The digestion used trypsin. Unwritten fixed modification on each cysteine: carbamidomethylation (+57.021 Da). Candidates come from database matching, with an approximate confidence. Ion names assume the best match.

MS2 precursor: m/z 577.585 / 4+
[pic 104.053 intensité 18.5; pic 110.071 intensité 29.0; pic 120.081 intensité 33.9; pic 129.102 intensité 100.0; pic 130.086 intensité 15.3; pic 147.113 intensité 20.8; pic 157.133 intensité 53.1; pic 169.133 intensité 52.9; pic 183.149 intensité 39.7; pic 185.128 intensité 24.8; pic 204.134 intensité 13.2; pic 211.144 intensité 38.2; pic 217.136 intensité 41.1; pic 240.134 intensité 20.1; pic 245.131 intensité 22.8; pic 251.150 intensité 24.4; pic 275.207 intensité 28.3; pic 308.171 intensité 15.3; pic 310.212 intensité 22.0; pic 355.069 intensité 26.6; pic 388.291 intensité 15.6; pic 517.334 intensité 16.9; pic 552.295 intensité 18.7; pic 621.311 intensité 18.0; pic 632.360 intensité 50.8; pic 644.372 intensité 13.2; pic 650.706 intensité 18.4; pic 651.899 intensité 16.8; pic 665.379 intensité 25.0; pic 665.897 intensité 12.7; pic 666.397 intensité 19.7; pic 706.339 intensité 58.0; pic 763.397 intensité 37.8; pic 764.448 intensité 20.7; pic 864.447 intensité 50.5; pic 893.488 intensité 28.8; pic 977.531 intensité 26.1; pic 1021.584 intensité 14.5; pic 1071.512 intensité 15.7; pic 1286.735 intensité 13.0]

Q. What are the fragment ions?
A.
  147.113 y1 +K
  275.207 y2 +K
  388.291 y3 +L
  517.334 y4 +E
  632.360 y5 +D
  763.397 y6 +M
  864.447 y7 +T
  977.531 y8 +L
  1286.735 y11 +PIV
  650.706 y17(3+)
  245.131 b2 +LM
  552.295 b5 +IHG
  665.379 b6 +L
  764.448 b7 +V
  893.488 b8 +E
  1021.584 b9 +K
  665.897 b12(2+) +PIV
  129.102 y1-H2O
  130.086 y1-NH3
  308.171 y5-NH3(2+)
  217.136 a2
  183.149 int PI-CO
  211.144 int PI
  251.150 int IH
  310.212 int PIV
  104.053 imm. M
  110.071 imm. H
  666.397 b12(2+) iso1

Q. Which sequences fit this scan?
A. LMIHGLVEKPIVLTMDELKK, 99%

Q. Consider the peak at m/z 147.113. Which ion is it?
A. For m/z 147.113, the assignment is y1: the last residue (K), charge 1+.

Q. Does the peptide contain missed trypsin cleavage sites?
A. The enzyme failed to cut after K19, giving a count of 1.